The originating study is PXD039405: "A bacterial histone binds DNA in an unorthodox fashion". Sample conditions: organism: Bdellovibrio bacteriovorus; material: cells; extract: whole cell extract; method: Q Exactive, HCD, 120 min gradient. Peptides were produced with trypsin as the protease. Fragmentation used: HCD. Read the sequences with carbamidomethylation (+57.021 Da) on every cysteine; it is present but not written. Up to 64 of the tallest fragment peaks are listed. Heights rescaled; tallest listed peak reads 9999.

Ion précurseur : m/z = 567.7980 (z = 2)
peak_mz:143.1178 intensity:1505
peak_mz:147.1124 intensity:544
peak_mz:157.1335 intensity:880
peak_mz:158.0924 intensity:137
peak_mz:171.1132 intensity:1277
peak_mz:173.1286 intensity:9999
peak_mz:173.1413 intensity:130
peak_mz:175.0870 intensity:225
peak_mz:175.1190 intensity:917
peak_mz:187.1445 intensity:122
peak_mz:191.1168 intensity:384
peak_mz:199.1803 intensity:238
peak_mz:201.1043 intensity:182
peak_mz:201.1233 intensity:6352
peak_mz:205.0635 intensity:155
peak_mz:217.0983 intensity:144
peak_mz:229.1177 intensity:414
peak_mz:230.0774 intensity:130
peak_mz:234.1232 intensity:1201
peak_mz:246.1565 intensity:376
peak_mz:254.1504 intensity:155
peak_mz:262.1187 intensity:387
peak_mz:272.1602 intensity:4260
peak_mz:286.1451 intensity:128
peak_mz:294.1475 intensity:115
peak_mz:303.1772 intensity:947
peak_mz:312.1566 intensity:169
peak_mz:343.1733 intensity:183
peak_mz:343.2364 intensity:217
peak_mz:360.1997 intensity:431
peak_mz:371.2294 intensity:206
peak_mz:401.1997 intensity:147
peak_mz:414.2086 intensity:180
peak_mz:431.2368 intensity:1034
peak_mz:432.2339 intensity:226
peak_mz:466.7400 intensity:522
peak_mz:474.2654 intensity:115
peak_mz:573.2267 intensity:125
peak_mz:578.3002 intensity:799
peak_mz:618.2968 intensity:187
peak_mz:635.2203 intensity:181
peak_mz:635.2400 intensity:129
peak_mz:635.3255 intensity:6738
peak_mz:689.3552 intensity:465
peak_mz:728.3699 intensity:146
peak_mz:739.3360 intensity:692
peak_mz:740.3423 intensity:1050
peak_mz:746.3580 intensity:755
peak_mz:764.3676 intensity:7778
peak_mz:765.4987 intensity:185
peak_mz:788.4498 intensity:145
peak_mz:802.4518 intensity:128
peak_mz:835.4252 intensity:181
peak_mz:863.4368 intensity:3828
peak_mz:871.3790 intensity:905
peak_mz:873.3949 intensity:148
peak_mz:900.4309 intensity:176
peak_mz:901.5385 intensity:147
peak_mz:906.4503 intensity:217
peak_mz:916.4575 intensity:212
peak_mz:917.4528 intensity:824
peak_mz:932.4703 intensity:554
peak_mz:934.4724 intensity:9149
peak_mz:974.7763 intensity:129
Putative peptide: TVAVEGFANAR, high
Modifications: none
Share of listed intensity explained: 82%
Bond coverage: 9 of 10
Protein's organism: Bdellovibrio bacteriovorus
Neutral mass: 1133.581 Da
Annotated peaks: y1 at 175.1190, y2 at 246.1565, y3 at 360.1997, y4 at 431.2368, y5 at 578.3002, y6 at 635.3255, y7 at 764.3676, y8 at 863.4368, y9 at 934.4724, b2 at 201.1233, b3 at 272.1602, b4 at 371.2294, y1-NH3 at 158.0924, y3-NH3 at 343.1733, y4-NH3 at 414.2086, y6-NH3 at 618.2968, y7-H2O at 746.3580, y9-H2O at 916.4575, y9-NH3 at 917.4528, b3-H2O at 254.1504, a2 at 173.1286, a4 at 343.2364, VA-CO internal at 143.1178, VA internal at 171.1132, VE internal at 229.1177